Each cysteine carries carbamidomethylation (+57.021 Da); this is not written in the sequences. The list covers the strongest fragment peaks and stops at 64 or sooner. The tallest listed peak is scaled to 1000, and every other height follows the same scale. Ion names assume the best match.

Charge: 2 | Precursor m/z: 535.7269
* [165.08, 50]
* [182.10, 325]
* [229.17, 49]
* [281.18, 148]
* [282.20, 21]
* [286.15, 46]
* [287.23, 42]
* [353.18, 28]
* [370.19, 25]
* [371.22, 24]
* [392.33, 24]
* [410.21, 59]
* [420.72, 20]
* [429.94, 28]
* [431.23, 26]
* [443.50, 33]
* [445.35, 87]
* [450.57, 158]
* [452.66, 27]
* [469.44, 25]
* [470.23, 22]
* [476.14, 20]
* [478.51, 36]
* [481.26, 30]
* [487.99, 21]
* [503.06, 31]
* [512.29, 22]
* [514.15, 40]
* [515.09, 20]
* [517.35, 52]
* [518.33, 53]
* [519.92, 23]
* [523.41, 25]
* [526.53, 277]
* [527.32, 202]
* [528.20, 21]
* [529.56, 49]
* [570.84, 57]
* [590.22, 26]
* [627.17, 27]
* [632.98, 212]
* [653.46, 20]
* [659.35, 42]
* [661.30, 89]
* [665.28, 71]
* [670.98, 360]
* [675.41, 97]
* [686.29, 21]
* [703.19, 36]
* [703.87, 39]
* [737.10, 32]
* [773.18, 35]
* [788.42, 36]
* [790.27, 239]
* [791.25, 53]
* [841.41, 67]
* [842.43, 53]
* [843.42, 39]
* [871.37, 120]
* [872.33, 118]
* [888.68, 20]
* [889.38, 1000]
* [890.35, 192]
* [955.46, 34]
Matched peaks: 889.38 b8 | 182.10 y1 | 526.53 precursor-H2O++ | 790.27 b7 | 890.35 b8 iso1 | 281.18 y2 | 871.37 b8-H2O | 661.30 b6 | 410.21 y3 | 791.25 b7 iso1 | 481.26 y4 | 590.22 b5 | 476.14 b4
Best match: SLDCNAEVY
Confidence in the match: almost certain, 99%
Alternative assignments: nothing close
Mods: only the fixed ones
Molecular formula: C44H67N11O18S
Calculated monoisotopic mass: 1069.4386 Da
Error: +0.6 ppm
Intensity explained: 48%
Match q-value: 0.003
Protein match: Kininogen-1 (KNG1, P01042)
Protein positions: 348-356
Organism: Homo sapiens
Observed mass: 1069.439 Da
Specificity: one end was not made by the enzyme
Residues whose order the peaks leave open: S1-C4

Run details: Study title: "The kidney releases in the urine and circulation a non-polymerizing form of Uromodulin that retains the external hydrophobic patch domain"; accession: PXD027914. Sample origin: Homo sapiens. The sample: method: Orbitrap Fusion Lumos, chymotrypsin digest, CID. enzyme=chymotrypsin. Tandem mass spectra were obtained by CID. Fragment tolerance: 0.5 m/z.